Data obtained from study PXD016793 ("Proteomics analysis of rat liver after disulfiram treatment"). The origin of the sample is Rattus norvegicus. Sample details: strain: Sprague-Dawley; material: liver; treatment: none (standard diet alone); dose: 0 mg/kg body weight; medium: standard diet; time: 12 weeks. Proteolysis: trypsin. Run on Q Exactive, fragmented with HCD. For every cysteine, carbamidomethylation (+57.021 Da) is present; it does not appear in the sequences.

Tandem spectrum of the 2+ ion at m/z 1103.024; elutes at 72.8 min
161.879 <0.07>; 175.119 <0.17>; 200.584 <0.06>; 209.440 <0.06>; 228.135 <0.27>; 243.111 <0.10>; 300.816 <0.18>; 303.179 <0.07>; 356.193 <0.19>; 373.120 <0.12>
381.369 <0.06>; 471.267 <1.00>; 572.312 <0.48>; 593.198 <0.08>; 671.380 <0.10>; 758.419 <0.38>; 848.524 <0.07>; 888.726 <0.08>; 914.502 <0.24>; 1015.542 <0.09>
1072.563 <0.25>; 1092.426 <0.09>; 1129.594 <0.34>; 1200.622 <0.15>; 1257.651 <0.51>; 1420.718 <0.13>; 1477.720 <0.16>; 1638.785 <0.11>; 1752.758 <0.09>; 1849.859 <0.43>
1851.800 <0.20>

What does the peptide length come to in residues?
22 residues.

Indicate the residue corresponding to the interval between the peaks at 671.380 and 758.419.
Difference 87.039, in line with serine (S) (residue mass 87.032).

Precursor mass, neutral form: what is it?
2204.033 Da, where the mass equals 2 times (m/z − 1.00728).

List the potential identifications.
LNQPDCGYGAGGTGVSVTPAQR
Chance of being right: 99%
Next best: none close

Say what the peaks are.
175.119: y(1), 228.135: b(2), 243.111: int NQ, 303.179: y(2), 356.193: b(3), 373.120: int PDC, 471.267: y(4), 572.312: y(5), 593.198: int PDCGY, 671.380: y(6), 758.419: y(7), 914.502: y(9), 1015.542: y(10), 1072.563: y(11), 1129.594: y(12), 1200.622: y(13), 1257.651: y(14), 1420.718: y(15), 1477.720: y(16), 1849.859: y(19)

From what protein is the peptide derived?
NLR family member X1 (Nlrx1, Q5FVQ8), residues 324 to 345.